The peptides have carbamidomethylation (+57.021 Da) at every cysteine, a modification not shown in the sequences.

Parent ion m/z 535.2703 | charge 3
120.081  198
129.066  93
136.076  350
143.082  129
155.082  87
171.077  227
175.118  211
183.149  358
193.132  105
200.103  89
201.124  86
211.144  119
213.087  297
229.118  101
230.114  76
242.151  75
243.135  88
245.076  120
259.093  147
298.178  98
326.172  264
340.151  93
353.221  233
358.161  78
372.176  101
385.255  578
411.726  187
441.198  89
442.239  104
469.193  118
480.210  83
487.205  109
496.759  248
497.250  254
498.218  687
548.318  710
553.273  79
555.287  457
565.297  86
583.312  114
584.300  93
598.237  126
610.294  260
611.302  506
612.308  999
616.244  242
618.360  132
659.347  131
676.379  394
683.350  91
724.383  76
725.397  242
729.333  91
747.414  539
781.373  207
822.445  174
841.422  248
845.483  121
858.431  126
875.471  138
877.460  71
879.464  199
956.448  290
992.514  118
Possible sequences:
- EDLEELQAQYPIR | 0.99
Modified residues: none; Formula: C70H110N18O25; Bond coverage: 10 of 12; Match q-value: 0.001; Observed mass: 1602.789 Da; Residues whose order the peaks leave open: E1-D2, P11-I12
What each peak is: {"Y immonium": 136.076, "y1": 175.118, "y3++": 193.132, "b2": 245.076, "b3-H2O": 340.151, "b3": 358.161, "int. LEE": 372.176, "y3": 385.255, "b4-H2O": 469.193, "b4": 487.205, "y4": 548.318, "b5-H2O": 598.237, "b5": 616.244, "y5-NH3": 659.347, "y5": 676.379, "b6": 729.333, "y6": 747.414, "y7": 875.471}

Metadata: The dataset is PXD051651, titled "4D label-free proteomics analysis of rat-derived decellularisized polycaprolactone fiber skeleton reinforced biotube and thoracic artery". Organism(s): Rattus norvegicus. Sample conditions: material: decellularized polycaprolactone fiber reinforced biotube. Peptides were produced with trypsin as the protease. Note that the data were acquired on Orbitrap Fusion with HCD fragmentation.